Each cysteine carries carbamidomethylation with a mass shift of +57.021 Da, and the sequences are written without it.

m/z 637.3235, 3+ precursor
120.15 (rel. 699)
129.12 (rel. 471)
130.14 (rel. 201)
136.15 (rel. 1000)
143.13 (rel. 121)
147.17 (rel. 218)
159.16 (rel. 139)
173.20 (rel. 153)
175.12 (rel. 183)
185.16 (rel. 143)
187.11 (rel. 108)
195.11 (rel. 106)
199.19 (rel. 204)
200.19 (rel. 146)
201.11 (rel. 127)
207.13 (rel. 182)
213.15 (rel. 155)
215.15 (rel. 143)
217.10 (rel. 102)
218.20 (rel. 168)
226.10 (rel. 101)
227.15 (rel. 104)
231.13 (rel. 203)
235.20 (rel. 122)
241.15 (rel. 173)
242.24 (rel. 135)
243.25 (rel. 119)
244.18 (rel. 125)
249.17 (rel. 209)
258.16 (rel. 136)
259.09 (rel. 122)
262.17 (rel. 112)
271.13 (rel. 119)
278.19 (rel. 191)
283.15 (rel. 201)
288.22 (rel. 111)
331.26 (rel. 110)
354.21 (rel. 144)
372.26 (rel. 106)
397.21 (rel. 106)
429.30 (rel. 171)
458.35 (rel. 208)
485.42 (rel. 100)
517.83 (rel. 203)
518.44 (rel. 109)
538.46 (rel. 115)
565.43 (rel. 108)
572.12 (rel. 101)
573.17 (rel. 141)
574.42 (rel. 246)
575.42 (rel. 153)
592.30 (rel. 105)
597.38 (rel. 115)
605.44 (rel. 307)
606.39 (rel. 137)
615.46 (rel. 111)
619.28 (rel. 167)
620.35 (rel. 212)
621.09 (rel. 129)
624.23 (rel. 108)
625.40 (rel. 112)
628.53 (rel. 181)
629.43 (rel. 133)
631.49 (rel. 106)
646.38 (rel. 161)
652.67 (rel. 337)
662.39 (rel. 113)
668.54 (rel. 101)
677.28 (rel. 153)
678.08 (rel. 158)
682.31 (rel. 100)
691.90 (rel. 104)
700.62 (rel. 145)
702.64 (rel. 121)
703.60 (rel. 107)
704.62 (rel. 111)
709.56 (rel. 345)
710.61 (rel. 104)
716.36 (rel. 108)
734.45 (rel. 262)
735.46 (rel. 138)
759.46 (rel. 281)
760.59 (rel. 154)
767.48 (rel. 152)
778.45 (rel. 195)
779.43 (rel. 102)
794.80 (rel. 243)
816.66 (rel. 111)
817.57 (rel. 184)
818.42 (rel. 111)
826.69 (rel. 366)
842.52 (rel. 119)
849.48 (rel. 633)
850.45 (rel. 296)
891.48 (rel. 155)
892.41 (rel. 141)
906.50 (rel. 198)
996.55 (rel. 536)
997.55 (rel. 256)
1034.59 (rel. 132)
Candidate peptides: {"EESFNGVIKM[Oxidation]GEELLAK": "99%"}
PTMs: oxidation on M10 | Elemental formula: C83H136N20O29S | Mass error: -0.8 ppm | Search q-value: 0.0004
Annotated peaks:
- y1, 147.17
- y2, 218.20
- y3, 331.26
- y7, 759.46
- y8, 906.50
- y9, 1034.59
- y9²⁺, 517.83
- y10²⁺, 574.42
- y11²⁺, 624.23
- y12²⁺, 652.67
- y13²⁺, 709.56
- y15²⁺, 826.69
- y1-H2O, 129.12
- b2-H2O, 241.15
- a2, 231.13
- immonium F, 120.15
- y7 iso1, 760.59

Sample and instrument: The sample was obtained from Exaiptasia diaphana. Enzymatic digestion was performed using trypsin. Peptides were fragmented with HCD and the spectra were recorded on Orbitrap Fusion Lumos. The fragment scans are low resolution (about ±0.5 m/z).